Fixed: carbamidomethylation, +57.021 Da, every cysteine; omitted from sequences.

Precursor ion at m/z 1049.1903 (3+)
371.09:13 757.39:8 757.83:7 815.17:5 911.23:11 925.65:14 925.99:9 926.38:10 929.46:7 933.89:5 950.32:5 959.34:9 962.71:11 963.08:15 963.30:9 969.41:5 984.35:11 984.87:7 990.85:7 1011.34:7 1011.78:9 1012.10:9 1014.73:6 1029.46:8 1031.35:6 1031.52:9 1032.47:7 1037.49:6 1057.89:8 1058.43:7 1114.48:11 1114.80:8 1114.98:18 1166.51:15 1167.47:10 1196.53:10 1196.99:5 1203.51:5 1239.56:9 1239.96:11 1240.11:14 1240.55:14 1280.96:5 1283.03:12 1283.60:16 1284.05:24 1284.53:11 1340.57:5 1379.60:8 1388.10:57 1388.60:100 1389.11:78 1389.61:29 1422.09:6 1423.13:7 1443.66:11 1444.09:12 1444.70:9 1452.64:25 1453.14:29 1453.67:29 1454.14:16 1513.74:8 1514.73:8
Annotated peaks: 371.09 [b3]; 757.39 [y12(2+)]; 815.17 [y6]; 911.23 [y14(2+)]; 933.89 [b15(2+)]; 984.35 [y15(2+)]; 990.85 [b16(2+)]; 1011.78 [y24(3+)]; 1029.46 [y8]; 1031.52 [b9]; 1032.47 [b9 iso1]; 1057.89 [y16(2+)]; 1114.98 [y17(2+)]; 1166.51 [y9]; 1167.47 [y9 iso1]; 1196.53 [y18(2+)]; 1239.96 [y19(2+)]; 1283.60 [y20(2+)]; 1388.60 [y22(2+)]; 1422.09 [b23(2+)]; 1443.66 [y23-H2O(2+)]; 1453.14 [y23(2+)]; 1513.74 [y12]; 1514.73 [y12 iso1]
Peptide matches:
#1 LKEPISSYIFFCFPHIHTIYYGEQR - 99%
Formula: C150H213N35O38S; Share of listed intensity explained: 39%; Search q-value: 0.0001; From protein: Osteomodulin (OMD, Q99983); Location: 342-366; Taxon: Homo sapiens; Neutral mass: 3144.549 Da; Residues the ladder does not order: P4-I5, C12-F13, P14-H15, T18-I19, Y20-E23, Q24-R25

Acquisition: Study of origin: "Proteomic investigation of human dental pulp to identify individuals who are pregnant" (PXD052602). The sample comes from Homo sapiens. Experimental condition: material: dental pulp. For digestion, trypsin was used. MS2 spectra: CID, acquired on LTQ Orbitrap Elite. Fragments were measured at unit resolution, so match them within 0.5 m/z.